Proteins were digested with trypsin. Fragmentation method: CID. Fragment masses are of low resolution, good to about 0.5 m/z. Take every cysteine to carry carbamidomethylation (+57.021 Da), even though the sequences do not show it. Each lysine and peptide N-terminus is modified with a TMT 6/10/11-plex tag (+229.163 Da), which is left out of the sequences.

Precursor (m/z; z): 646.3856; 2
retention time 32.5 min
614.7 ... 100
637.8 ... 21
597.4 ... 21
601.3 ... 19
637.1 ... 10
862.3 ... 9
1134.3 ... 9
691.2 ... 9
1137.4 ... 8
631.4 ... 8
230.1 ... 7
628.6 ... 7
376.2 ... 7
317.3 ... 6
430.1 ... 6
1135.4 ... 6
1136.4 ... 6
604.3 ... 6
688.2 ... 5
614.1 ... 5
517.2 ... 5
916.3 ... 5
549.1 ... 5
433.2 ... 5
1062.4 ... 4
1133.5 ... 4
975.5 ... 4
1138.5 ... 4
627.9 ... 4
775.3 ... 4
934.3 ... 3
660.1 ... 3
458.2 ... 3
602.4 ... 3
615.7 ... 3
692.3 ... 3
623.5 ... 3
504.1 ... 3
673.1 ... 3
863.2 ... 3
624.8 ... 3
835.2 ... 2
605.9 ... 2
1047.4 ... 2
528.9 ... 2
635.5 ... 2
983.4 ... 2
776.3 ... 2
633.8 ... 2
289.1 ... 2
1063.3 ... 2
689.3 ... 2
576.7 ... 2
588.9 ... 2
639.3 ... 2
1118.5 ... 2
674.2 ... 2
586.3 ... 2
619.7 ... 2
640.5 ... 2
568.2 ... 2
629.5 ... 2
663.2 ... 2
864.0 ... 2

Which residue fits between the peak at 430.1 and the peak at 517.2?
Difference 87.1, in line with serine (S) (residue mass 87.0).

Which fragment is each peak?
376.2: y1 +K, 504.1: y2 +Q, 601.3: y3 +P, 688.2: y4 +S, 775.3: y5 +S, 862.3: y6 +S, 975.5: y7 +I, 430.1: b2 +SI, 517.2: b3 +S, 604.3: b4 +S, 691.2: b5 +S, 916.3: b7 +PQ, 586.3: b4-18, 673.1: b5-18, 289.1: a1, 637.1: prec-18^2, 602.4: y3+i, 689.3: y4+i, 692.3: b5+i, 776.3: y5+i, 863.2: y6+i

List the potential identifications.
SISSSPQK, probability 0.99